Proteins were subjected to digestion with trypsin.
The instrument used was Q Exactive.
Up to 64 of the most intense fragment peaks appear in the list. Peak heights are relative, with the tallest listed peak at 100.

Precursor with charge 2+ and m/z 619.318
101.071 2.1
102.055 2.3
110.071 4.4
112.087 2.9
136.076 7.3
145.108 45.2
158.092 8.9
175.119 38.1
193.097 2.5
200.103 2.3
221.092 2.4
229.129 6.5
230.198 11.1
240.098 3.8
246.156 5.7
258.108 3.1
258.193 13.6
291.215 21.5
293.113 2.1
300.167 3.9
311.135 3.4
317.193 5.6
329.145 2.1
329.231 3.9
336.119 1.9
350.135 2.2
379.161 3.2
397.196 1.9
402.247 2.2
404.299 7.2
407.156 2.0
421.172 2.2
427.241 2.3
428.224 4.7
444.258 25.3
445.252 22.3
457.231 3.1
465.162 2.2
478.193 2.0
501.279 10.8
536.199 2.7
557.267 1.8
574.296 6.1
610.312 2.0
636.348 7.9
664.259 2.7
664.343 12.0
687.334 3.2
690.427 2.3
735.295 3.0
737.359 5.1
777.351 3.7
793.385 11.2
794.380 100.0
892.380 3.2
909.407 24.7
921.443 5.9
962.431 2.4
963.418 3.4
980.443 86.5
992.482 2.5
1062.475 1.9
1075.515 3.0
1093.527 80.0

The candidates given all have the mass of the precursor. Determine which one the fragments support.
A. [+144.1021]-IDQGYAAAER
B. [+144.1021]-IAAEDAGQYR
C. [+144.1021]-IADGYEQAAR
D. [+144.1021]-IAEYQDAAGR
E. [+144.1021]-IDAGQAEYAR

Answer: C, [+144.1021]-IADGYEQAAR. Matched b and y ion counts: 5 for A, 5 for B, 17 for C, 5 for D and 9 for E.

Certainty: high, 99%
Matched peaks:
ion	m/z
y1 +R	175.12
y2 +A	246.16
y3 +A	317.19
y4 +Q	445.25
y5 +E	574.30
y6 +Y	737.36
y7 +G	794.38
y8 +D	909.41
y9 +A	980.44
b1 +[+144.1021]-I	258.19
b2 +A	329.23
b3 +D	444.26
b4 +G	501.28
b5 +Y	664.34
b6 +E	793.39
b7 +Q	921.44
b8 +A	992.48
y1-NH3	158.09
y2-NH3	229.13
y3-NH3	300.17
y4-H2O	427.24
y4-NH3	428.22
y5-NH3	557.27
y7-NH3	777.35
y8-NH3	892.38
y9-H2O	962.43
y9-NH3	963.42
a1	230.20
a5	636.35
precursor-H2O(2+)	610.31
internal-GY-CO	193.10
internal-QA	200.10
internal-GY	221.09
internal-EQ-H2O	240.10
internal-EQ	258.11
internal-YE	293.11
internal-EQA-H2O	311.14
internal-EQA	329.15
internal-DGY	336.12
internal-GYE	350.14
internal-ADGY	407.16
internal-YEQ	421.17
internal-DGYE	465.16
internal-GYEQ	478.19
immonium Q	101.07
immonium E	102.06
immonium R-NH3	112.09
immonium Y	136.08
cleaved tag	145.11